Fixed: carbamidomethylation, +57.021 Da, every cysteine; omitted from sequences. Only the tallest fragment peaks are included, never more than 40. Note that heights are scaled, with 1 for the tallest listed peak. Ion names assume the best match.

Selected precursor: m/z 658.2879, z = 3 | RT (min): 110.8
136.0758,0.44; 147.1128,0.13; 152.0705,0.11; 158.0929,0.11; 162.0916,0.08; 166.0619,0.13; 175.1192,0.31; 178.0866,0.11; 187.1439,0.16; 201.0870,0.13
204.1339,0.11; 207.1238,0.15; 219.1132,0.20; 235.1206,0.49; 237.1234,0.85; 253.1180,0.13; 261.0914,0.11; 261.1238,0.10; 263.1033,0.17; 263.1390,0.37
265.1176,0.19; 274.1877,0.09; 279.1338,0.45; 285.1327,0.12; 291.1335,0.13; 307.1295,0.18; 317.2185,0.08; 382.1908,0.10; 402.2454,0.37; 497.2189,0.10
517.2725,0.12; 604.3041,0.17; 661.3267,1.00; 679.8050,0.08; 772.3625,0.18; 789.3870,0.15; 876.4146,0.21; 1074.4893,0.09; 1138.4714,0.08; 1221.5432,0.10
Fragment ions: y6 = 661.3267, PH internal = 235.1206, a2 = 279.1338, immonium Y = 136.0758, y3 = 402.2454, y1 = 175.1192, y8 = 876.4146, y7-NH3 = 772.3625, b2 = 307.1295, y5 = 604.3041, FD internal = 263.1033, PH-CO internal = 207.1238, y7 = 789.3870, y4 = 517.2725, HF internal = 285.1327, y1-NH3 = 158.0929, y11-CH4SO = 1221.5432, y2 = 274.1877, y10 = 1138.4714
Proposed peptide: [+42.0106]-TYFPHFDM[+15.9949]SQGSDQVR [80%]

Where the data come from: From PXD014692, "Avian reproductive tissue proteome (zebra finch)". The sample originates from Taeniopygia guttata. Recorded for this sample: run type: fraction series; extract: RIPA buffer protein extract, SDS-PAGE in-gel tryptic digest. Proteins were proteolysed with trypsin. How were the spectra acquired? On Q Exactive, using HCD.